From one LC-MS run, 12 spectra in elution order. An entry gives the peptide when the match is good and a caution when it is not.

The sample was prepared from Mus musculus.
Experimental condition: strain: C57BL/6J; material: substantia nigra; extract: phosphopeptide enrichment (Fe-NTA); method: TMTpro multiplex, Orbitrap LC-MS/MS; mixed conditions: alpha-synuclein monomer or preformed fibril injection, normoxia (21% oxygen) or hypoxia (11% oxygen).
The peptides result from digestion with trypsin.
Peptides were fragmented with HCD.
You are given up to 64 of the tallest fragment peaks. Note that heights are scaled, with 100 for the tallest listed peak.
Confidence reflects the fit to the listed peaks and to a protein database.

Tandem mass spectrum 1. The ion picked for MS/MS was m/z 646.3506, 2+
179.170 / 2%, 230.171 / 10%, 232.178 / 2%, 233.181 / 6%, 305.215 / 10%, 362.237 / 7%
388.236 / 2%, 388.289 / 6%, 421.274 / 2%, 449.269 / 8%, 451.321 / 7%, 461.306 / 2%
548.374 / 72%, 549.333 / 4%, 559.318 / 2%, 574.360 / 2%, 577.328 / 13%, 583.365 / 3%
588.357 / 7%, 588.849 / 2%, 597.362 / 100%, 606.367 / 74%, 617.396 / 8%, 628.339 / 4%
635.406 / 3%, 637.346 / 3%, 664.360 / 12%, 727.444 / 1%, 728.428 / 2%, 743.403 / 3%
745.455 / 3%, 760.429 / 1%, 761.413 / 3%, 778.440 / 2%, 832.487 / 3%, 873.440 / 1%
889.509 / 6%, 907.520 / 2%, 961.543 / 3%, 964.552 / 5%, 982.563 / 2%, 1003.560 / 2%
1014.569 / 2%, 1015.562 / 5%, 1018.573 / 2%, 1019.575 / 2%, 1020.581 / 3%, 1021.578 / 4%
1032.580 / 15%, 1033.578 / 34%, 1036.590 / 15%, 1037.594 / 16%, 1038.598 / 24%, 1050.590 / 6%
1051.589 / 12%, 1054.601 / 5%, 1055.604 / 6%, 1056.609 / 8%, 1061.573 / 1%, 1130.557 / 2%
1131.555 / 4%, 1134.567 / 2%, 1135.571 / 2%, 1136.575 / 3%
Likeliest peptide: [TMTpro]-GSGGT[Phospho]PK[TMTpro]
Confidence: 0.98
Chemical formula: C40[13C]14H93N10[15N]4O19P
Protein match: Cap-specific mRNA (nucleoside-2'-O-)-methyltransferase 1 (Cmtr1, Q9DBC3)
Protein positions: 725-731
Organism: Mus musculus
Labelled peaks: whole tag 305.215, b1 362.237, a2 421.274, b2 449.269, y1 451.321, y2 548.374, p-H3PO4 2+ 597.362, p-H2O 2+ 637.346, b6-H3PO4 743.403, y5-H3PO4 745.455, y6-H3PO4 832.487

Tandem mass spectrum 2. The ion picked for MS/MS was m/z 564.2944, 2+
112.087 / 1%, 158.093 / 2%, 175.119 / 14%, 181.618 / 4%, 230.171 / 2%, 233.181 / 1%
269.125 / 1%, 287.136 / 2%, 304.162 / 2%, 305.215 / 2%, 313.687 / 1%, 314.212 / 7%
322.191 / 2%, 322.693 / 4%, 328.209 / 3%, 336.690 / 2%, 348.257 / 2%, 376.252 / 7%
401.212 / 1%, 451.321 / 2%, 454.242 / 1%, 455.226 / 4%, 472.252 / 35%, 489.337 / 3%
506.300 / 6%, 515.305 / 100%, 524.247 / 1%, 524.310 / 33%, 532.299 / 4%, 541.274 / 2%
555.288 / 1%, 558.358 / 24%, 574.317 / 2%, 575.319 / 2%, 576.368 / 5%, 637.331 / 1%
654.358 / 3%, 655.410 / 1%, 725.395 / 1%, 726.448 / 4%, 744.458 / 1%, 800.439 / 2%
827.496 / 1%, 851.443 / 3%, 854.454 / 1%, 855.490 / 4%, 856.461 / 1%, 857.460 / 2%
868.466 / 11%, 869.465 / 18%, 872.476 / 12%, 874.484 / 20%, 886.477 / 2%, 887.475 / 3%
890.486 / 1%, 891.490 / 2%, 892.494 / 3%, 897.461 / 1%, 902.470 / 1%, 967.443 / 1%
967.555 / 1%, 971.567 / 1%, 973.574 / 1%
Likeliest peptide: [TMTpro]-ALS[Phospho]PAER
Confidence: 0.99
Chemical formula: C39[13C]7H80N11[15N]2O17P
Protein match: Protein scribble homolog (Scrib, Q80U72)
Protein positions: 1494-1500
Organism: Mus musculus
Labelled peaks: immonium R-NH3 112.087, y1-NH3 158.093, y1 175.119, y2-NH3 287.136, y2 304.162, whole tag 305.215, a1 348.257, b1 376.252, y4-H2O 454.242, y4-NH3 455.226, y4 472.252, b2 489.337, p-H3PO4 2+ 515.305, y5-H3PO4 541.274, p-H2O 2+ 555.288, b3-H3PO4 558.358, y6-H3PO4 654.358, b4-H3PO4 655.410, b5-H3PO4 726.448, b6-H3PO4 855.490

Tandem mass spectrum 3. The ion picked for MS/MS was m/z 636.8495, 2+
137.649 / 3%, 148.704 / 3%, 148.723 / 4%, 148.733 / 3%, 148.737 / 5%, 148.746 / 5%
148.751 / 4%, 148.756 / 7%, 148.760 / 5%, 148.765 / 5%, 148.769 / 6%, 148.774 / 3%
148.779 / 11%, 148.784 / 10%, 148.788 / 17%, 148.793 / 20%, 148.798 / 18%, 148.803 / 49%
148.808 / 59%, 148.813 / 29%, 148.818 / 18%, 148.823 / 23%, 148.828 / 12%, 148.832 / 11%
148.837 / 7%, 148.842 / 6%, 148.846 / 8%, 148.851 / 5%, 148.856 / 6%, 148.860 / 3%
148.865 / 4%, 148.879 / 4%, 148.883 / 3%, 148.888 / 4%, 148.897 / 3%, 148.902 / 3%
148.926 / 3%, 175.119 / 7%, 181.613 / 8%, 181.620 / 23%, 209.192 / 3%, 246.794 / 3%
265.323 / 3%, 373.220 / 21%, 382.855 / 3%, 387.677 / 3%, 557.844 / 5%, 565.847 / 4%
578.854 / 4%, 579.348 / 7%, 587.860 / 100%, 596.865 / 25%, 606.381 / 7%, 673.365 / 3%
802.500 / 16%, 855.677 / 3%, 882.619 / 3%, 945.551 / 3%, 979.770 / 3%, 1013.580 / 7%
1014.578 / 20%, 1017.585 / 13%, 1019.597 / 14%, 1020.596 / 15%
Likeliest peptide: [TMTpro]-SLTLT[Phospho]PTR
Confidence: 0.85
Chemical formula: C46[13C]7H95N12[15N]2O19P
Labelled peaks: y1 175.119, y3 373.220, p-H3PO4 2+ 587.860, b3 606.381, b5-H3PO4 802.500

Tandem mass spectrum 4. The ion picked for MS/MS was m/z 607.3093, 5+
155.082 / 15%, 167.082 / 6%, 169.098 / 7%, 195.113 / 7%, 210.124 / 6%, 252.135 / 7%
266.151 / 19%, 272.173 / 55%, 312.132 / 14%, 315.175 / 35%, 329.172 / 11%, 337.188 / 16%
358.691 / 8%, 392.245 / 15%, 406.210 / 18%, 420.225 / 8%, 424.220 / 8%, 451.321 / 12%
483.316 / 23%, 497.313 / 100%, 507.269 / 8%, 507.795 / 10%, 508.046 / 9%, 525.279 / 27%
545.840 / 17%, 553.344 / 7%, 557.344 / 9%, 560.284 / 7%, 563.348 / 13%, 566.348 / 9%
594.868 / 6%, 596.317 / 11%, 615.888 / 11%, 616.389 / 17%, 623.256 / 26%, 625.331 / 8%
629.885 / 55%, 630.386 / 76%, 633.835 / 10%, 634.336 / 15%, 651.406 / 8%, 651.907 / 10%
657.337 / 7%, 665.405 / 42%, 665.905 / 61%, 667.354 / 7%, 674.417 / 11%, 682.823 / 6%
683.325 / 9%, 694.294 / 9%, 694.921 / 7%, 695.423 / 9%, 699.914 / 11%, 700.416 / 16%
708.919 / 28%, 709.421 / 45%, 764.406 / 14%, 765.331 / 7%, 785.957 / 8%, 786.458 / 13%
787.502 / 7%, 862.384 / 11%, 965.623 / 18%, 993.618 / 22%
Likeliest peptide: [TMTpro]-RAPPGPLPPAASPGPPAAS[Phospho]PPAAPSS[Phospho]PR
Confidence: 0.85
Chemical formula: C123[13C]7H209N35[15N]2O42P2
Protein match: Potassium/sodium hyperpolarization-activated cyclic nucleotide-gated channel 2 (Hcn2, O88703)
Protein positions: 732-759
Organism: Mus musculus
Labelled peaks: int. PG 155.082, int. AP 169.098, int. PP 195.113, int. PPG 252.135, int. APP 266.151, y2 272.173, y5 2+ 312.132, int. PPAA 337.188, b5 2+ 392.245, int. PGPPA 420.225, int. PPAAS 424.220, b7 2+ 497.313, y5-H3PO4 525.279, b8 2+ 545.840, y6-H3PO4 596.317, y5 623.256, b10 2+ 629.885, b10 2+ isotope 630.386, b11 2+ 665.405, b11 2+ isotope 665.905, y7-H3PO4 667.354, y14-H3PO4 2+ 682.823, y14-H3PO4 2+ isotope 683.325, y6 694.294, b12-H2O 2+ 699.914, b12-H2O 2+ isotope 700.416, b12 2+ 708.919, b12 2+ isotope 709.421, y8-H3PO4 764.406, y7 765.331, b14 2+ 785.957, b14 2+ isotope 786.458, y8 862.384, a7 965.623, b7 993.618

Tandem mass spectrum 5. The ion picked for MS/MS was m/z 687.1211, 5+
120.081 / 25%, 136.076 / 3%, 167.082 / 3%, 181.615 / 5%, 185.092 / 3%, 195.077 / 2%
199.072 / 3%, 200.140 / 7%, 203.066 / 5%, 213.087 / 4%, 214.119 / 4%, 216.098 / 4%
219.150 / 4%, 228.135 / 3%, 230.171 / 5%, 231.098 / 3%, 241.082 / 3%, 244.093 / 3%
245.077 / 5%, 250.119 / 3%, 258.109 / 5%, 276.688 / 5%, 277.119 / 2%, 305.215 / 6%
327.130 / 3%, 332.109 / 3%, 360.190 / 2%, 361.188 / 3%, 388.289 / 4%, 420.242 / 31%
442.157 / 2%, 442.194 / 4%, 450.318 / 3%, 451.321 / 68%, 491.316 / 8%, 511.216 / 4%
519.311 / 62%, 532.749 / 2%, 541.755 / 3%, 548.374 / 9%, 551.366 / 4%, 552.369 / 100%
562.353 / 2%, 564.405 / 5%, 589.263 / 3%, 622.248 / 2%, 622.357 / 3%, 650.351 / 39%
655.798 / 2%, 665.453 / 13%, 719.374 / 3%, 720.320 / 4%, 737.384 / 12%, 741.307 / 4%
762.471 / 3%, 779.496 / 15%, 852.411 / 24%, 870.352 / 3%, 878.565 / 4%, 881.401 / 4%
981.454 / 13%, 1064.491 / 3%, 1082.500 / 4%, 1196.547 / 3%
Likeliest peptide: [TMTpro]-DVMSDETNNEETES[Phospho]PSQEFVNITK[TMTpro]
Confidence: 0.75
Next best: [TMTpro]-DVMSDETNNEETESPS[Phospho]QEFVNITK[TMTpro], probability 0.15; [TMTpro]-DVMSDETNNEET[Phospho]ESPSQEFVNITK[TMTpro], probability 0.05
Protein match: Microtubule-associated protein 1B (Map1b, P14873)
Protein positions: 1138-1161
Organism: Mus musculus
Labelled peaks, taking the likeliest candidate: immonium F 120.081, int. PS-H2O 167.082, int. PS 185.092, int. NI-CO 200.140, int. SD 203.066, int. ET-H2O 213.087, int. VN 214.119, int. TN 216.098, int. NI 228.135, int. ET 231.098, int. NE 244.093, int. DE 245.077, int. QE 258.109, y2 2+ 276.688, int. EF 277.119, whole tag 305.215, int. SDE 332.109, int. FVN 361.188, b1 420.242, int. PSQE 442.194, y1 451.321, a2 491.316, b2 519.311, y2 552.369, int. PSQEF 589.263, a3 622.357, b3 650.351, y3 665.453, b4-H2O 719.374, b4 737.384, y4-NH3 762.471, y4 779.496, b5 852.411, y5 878.565, b6 981.454, b7-H2O 1064.491, b7 1082.500, b8 1196.547

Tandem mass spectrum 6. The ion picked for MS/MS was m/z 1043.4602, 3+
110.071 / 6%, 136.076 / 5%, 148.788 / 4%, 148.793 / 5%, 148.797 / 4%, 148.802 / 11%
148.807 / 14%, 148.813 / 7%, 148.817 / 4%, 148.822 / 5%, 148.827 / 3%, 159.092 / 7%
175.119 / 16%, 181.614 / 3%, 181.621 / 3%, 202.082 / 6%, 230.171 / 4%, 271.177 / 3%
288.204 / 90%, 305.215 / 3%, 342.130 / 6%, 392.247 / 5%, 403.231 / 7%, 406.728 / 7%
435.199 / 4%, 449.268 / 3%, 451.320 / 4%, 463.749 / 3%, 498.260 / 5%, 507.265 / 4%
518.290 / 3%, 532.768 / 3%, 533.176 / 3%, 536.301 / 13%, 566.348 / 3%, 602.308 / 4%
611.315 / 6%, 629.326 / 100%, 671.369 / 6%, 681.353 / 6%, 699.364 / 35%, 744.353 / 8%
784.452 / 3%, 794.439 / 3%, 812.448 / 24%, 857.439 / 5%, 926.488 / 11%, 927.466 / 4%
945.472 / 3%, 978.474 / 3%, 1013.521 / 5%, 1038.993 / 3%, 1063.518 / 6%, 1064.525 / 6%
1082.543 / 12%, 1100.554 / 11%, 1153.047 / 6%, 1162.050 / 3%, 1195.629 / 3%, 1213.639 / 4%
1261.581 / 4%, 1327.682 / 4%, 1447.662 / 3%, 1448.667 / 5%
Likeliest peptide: [TMTpro]-SGSYLNSSINSAWS[Phospho]EHS[Phospho]LDPEDIR
Confidence: 0.50
Next best: [TMTpro]-SGSYLNSSINS[Phospho]AWSEHS[Phospho]LDPEDIR, probability 0.35; [TMTpro]-SGSYLNSSINS[Phospho]AWS[Phospho]EHSLDPEDIR, probability 0.10
Protein match: Metabotropic glycine receptor (Gpr158, Q8C419)
Protein positions: 692-715
Organism: Mus musculus
Labelled peaks, taking the likeliest candidate: immonium H 110.071, immonium Y 136.076, immonium W 159.092, y1 175.119, int. NS 202.082, y2-NH3 271.177, y2 288.204, whole tag 305.215, int. DPE 342.130, b1 392.247, y3 403.231, b2 449.268, b3-H2O 518.290, int. HS[Phospho]LD 533.176, b3 536.301, y5-H2O 611.315, y5 629.326, a4 671.369, b4-H2O 681.353, b4 699.364, y6 744.353, a5 784.452, b5-H2O 794.439, b5 812.448, y7 857.439, b6 926.488, b7 1013.521, y9-H3PO4 1063.518, y9-H3PO4 isotope 1064.525, b8-H2O 1082.543, b8 1100.554, b9-H2O 1195.629, b9 1213.639, b10 1327.682

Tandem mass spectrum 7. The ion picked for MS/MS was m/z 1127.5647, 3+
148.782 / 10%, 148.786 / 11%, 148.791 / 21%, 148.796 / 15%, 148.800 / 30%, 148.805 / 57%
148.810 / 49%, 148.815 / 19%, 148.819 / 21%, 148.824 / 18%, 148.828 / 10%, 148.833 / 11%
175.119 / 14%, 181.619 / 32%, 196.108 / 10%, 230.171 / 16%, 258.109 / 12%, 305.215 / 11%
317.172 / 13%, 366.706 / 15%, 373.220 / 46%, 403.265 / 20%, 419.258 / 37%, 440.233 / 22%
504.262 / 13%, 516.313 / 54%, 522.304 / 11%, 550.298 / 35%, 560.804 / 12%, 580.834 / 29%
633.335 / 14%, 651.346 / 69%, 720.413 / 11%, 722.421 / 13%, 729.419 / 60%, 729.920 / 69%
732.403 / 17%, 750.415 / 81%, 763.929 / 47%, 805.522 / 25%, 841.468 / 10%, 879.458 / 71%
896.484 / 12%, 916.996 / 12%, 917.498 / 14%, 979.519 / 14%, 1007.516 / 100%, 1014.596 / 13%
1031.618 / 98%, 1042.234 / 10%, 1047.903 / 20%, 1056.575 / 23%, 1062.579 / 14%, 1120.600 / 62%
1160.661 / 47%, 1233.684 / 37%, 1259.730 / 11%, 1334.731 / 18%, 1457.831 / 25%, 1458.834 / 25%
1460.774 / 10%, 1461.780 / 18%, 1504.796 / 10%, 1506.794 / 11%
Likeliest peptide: [TMTpro]-NMTVEQLLTGS[Phospho]PTS[Phospho]PTVEPEK[TMTpro]PTR
Confidence: 0.80
Next best: [TMTpro]-NMTVEQLLTGSPT[Phospho]S[Phospho]PTVEPEK[TMTpro]PTR, probability 0.15
Protein match: (E3-independent) E2 ubiquitin-conjugating enzyme UBE2O (Ube2o, Q6ZPJ3)
Protein positions: 823-846
Organism: Mus musculus
Labelled peaks, taking the likeliest candidate: y1 175.119, int. EQ 258.109, whole tag 305.215, y3 373.220, y4 2+ 403.265, b1 419.258, y6 2+ 516.313, a2 522.304, b2 550.298, y7 2+ 580.834, b3-H2O 633.335, b3 651.346, y10-H2O 2+ 720.413, a4 722.421, y10 2+ 729.419, y10 2+ isotope 729.920, b4-H2O 732.403, b4 750.415, y11-H3PO4 2+ 763.929, y4 805.522, b5 879.458, a6 979.519, b6 1007.516, y6-NH3 1014.596, y6 1031.618, b7 1120.600, y7 1160.661, b8 1233.684, y8 1259.730, b9 1334.731, y10 1457.831, y10 isotope 1458.834, b11-H3PO4 1460.774

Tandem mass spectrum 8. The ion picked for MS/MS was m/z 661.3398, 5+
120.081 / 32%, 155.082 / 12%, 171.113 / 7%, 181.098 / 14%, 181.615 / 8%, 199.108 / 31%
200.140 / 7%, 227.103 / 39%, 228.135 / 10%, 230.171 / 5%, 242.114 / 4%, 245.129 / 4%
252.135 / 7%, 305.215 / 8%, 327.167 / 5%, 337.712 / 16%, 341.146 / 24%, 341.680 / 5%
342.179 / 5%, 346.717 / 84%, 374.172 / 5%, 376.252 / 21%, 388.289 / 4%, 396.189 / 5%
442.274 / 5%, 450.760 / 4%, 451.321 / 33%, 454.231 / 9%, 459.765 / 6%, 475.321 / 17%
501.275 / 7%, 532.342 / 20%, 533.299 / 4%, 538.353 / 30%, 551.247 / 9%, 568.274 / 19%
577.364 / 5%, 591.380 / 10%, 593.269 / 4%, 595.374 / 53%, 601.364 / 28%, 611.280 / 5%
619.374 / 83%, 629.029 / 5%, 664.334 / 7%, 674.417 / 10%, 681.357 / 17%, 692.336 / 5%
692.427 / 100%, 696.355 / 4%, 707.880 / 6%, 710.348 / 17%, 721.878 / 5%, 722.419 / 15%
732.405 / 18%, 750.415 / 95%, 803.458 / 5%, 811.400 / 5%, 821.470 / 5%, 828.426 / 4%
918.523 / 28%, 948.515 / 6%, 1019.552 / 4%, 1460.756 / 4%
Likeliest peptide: [TMTpro]-AVGSMPTAGS[Phospho]AGSVPENLNLFPEPGSK[TMTpro]
Confidence: 0.65
Next best: [TMTpro]-AVGSMPTAGSAGS[Phospho]VPENLNLFPEPGSK[TMTpro], probability 0.30
Protein match: Stromal membrane-associated protein 2 (Smap2, Q7TN29)
Protein positions: 227-253
Organism: Mus musculus
Labelled peaks, taking the likeliest candidate: immonium F 120.081, int. PG 155.082, int. PT-CO 171.113, int. PT-H2O 181.098, int. PT 199.108, int. NL-CO 200.140, int. PE 227.103, int. NL 228.135, int. PGS 242.114, int. FP 245.129, whole tag 305.215, int. PTAG 327.167, y4-H2O 2+ 337.712, int. PEN 341.146, int. NLN 342.179, y4 2+ 346.717, int. FPE 374.172, b1 376.252, y6-H2O 2+ 450.760, y1 451.321, int. PENL 454.231, y6 2+ 459.765, b2 475.321, b3 532.342, y7 2+ 533.299, y2 538.353, int. PENLN 568.274, y3-H2O 577.364, a4 591.380, y3 595.374, b4-H2O 601.364, b4 619.374, y4-H2O 674.417, int. PENLNL 681.357, y4 692.427, a5 722.419, b5-H2O 732.405, b5 750.415, y5-H2O 803.458, y5 821.470, y6 918.523, b7 948.515, b8 1019.552

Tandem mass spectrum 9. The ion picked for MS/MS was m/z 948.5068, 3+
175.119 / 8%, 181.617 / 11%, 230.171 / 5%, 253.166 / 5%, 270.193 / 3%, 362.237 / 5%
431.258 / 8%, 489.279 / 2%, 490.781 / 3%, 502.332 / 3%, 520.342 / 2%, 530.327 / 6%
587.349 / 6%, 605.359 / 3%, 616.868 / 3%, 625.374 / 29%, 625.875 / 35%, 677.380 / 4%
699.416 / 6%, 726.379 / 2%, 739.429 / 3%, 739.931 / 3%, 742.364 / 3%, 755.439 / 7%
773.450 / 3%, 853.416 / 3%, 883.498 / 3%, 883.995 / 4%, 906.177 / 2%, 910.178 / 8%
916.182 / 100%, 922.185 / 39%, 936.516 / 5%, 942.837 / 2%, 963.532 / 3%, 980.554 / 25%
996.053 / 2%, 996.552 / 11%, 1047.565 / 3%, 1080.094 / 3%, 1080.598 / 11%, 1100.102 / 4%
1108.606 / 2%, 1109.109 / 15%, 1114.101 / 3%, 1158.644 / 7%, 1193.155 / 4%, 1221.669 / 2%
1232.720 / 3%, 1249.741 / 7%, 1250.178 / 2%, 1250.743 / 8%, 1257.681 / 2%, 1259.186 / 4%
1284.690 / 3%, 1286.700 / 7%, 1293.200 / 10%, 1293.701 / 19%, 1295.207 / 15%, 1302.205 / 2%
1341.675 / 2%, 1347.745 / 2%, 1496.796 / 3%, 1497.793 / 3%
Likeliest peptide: [TMTpro]-GS[Phospho]VGPAPSLSELDLRPPSPINLSR
Confidence: 0.99
Chemical formula: C115[13C]7H205N32[15N]2O41P
Protein match: Proline-rich transmembrane protein 3 (Prrt3, Q6PE13)
Protein positions: 782-805
Organism: Mus musculus
Labelled peaks: y1 175.119, b1 362.237, b2-H3PO4 431.258, y4 489.279, y9 2+ 490.781, b3-H3PO4 530.327, b4-H3PO4 587.349, y11 2+ 625.374, y11 2+ isotope 625.875, y6 699.416, y13 2+ 739.429, y13 2+ isotope 739.931, b6-H3PO4 755.439, b6 853.416, y8 883.498, p-NH3 3+ 942.837, y9-NH3 963.532, y9 980.554, y18 2+ 996.053, y20 2+ 1080.094, y21-NH3 2+ 1100.102, y21 2+ 1108.606, y11-NH3 1232.720, y11 1249.741, y11 isotope 1250.743, y12-NH3 1347.745, b13-H3PO4 1496.796, b13-H3PO4 isotope 1497.793

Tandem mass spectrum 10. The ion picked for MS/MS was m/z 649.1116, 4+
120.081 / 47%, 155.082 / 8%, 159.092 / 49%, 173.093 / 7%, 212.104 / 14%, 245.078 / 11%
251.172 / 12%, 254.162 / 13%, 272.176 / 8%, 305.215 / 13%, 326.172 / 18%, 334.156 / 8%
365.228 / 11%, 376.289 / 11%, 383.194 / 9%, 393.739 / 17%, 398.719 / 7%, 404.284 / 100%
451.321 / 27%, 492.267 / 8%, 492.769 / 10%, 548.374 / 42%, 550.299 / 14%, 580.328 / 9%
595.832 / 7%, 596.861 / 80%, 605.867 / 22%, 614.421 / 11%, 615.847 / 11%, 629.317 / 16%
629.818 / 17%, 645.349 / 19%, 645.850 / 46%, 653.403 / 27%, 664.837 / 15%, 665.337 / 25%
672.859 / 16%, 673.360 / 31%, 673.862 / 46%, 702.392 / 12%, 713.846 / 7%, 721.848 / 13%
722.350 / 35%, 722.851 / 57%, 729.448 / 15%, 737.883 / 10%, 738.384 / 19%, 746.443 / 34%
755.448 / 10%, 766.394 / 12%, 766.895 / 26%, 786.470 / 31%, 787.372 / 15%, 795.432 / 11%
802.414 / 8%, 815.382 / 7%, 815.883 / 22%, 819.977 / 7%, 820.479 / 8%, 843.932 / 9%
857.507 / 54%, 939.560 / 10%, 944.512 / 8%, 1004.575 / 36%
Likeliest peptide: [TMTpro]-VPLDGAFWIPRPPAGS[Phospho]PK[TMTpro]
Confidence: 0.99
Chemical formula: C107[13C]14H188N25[15N]4O31P
Labelled peaks: immonium F 120.081, immonium W 159.092, int. PR 254.162, whole tag 305.215, int. PLD 326.172, int. FW 334.156, a1 376.289, int. PLDG 383.194, b1 404.284, y1 451.321, y2 548.374, y9-H3PO4 2+ 596.861, b3 614.421, y9 2+ 645.850, y10-H3PO4 2+ 653.403, y10 2+ 702.392, b4 729.448, y11-H3PO4 2+ 746.443, b5 786.470, y11 2+ 795.432, y12-H3PO4 2+ 819.977, y12-H3PO4 2+ isotope 820.479, b6 857.507, y7-H3PO4 939.560, b7 1004.575

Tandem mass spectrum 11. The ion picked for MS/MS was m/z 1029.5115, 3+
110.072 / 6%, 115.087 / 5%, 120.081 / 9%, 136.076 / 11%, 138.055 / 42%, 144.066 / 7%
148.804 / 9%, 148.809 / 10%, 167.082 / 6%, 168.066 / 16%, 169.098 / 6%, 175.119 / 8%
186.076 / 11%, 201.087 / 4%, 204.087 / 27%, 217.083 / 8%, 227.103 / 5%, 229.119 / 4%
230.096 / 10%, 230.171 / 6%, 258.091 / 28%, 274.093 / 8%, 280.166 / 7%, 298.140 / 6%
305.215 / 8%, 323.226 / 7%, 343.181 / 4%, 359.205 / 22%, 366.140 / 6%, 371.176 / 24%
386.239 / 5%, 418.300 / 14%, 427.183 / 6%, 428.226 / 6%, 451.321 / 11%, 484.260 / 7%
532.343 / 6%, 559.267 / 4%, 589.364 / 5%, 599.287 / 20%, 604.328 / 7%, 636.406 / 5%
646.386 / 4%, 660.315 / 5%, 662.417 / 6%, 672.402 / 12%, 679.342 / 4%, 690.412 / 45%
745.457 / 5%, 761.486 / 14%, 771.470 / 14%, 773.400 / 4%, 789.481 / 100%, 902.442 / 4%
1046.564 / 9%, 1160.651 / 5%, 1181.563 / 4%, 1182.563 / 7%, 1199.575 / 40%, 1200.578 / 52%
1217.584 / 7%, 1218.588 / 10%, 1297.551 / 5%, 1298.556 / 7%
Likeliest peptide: [TMTpro]-LNGTVPC[Carbamidomethyl]LLDTSTIPAEELTMS[Phospho]PSR
Confidence: 0.98
Chemical formula: C122[13C]7H218N31[15N]2O47PS2
Protein match: STE20-related kinase adapter protein alpha (Strada, Q3UUJ4)
Protein positions: 292-316
Organism: Mus musculus
Labelled peaks: int. PA 169.098, y1 175.119, int. AE 201.087, int. DT 217.083, int. LD 229.119, int. PC[Carbamidomethyl]-CO 230.096, int. PC[Carbamidomethyl] 258.091, int. PAE 298.140, whole tag 305.215, y3 359.205, int. PC[Carbamidomethyl]L 371.176, b1 418.300, y7-H2O 2+ 427.183, y4-H3PO4 428.226, int. PC[Carbamidomethyl]LL 484.260, b2 532.343, y5-H3PO4 559.267, b3 589.364, int. PC[Carbamidomethyl]LLD 599.287, y6-H3PO4 660.315, a4 662.417, b4-H2O 672.402, b4 690.412, a5 761.486, b5-H2O 771.470, y7-H3PO4 773.400, b5 789.481, y8-H3PO4 902.442, b7 1046.564, y11-H3PO4 1199.575, y11-H3PO4 isotope 1200.578, y11 1297.551, y11 isotope 1298.556

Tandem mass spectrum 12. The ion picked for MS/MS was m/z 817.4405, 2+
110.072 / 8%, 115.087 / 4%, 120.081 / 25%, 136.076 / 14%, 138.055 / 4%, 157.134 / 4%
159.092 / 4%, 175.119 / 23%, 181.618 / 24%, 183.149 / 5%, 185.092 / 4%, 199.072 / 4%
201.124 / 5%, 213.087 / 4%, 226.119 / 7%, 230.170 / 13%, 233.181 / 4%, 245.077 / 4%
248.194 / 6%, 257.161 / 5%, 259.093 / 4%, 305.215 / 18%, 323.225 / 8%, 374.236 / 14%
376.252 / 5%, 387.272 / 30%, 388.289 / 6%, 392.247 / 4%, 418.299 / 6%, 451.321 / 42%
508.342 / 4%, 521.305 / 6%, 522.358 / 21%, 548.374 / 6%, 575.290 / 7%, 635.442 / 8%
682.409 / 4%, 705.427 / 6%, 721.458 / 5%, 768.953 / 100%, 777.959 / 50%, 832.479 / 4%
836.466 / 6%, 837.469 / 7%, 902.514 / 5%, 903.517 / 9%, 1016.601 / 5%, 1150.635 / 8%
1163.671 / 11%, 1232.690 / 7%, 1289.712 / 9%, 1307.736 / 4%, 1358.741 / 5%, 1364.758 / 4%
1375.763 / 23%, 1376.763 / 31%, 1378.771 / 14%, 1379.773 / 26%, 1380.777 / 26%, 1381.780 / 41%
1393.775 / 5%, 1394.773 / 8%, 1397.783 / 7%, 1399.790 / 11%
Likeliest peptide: [TMTpro]-S[Phospho]FLAMVVDIVR
Confidence: 0.90
Chemical formula: C65[13C]7H122N15[15N]2O21PS
Protein match: Pyridoxal kinase (Pdxk, Q8K183)
Protein positions: 89-99
Organism: Mus musculus
Labelled peaks: immonium F 120.081, y1 175.119, y2-NH3 257.161, whole tag 305.215, y3 387.272, b2-H3PO4 521.305, b4-H3PO4 705.427, b5-H3PO4 836.466, y8 902.514